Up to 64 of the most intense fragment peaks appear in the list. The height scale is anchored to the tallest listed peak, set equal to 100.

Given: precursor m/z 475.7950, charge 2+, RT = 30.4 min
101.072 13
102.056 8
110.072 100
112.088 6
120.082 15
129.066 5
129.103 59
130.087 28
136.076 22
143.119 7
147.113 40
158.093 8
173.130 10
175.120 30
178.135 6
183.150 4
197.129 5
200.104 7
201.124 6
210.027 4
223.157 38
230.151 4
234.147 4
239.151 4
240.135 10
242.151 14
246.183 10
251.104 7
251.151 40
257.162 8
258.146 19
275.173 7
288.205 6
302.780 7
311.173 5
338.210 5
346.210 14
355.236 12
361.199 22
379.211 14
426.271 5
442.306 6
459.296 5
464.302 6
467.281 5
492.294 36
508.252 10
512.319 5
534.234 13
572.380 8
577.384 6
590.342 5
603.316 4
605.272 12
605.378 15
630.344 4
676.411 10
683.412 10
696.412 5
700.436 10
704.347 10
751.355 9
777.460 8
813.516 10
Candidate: HLQLIAQK (confidence 0.99)
Theoretical neutral mass: 949.5709 Da
Share of listed intensity explained: 67%
Bonds covered: 7 of 7
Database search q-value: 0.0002
Neutral mass: 949.575 Da
Order taken from the database: none
Marked peaks: imm Q 101.072, imm H 110.072, y(1)-H2O 129.103, y(1)-NH3 130.087, y(1) 147.113, internal AQ 200.104, a(2) 223.157, y(4)^2 230.151, internal LQ 242.151, b(2) 251.151, y(2)-H2O 257.162, y(2)-NH3 258.146, y(2) 275.173, y(3) 346.210, internal LQL 355.236, b(3)-H2O 361.199, b(3) 379.211, internal QLIA 426.271, y(4) 459.296, a(4) 464.302, parent-NH3^2 467.281, b(4) 492.294, y(5) 572.380, a(5) 577.384, b(5) 605.378, b(6) 676.411, y(6)-NH3 683.412, y(6) 700.436, y(7) 813.516

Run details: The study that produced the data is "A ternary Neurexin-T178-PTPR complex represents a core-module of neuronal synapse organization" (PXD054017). Species listed for the study: Mus musculus and Rattus norvegicus. Multi-epitope affinity purifications with many antibodies against synaptic proteins, using solubilized mouse brain membranes, were analysed by label-free MS to map trans-synaptic protein networks; IgG and target-knockout APs serve as negative controls. Knockdown of the tetraspanin T178B in cultured neurons tested its role in the Neurexin-T178-PTPR core module. Proteolysis was carried out with trypsin. Which fragmentation method? HCD.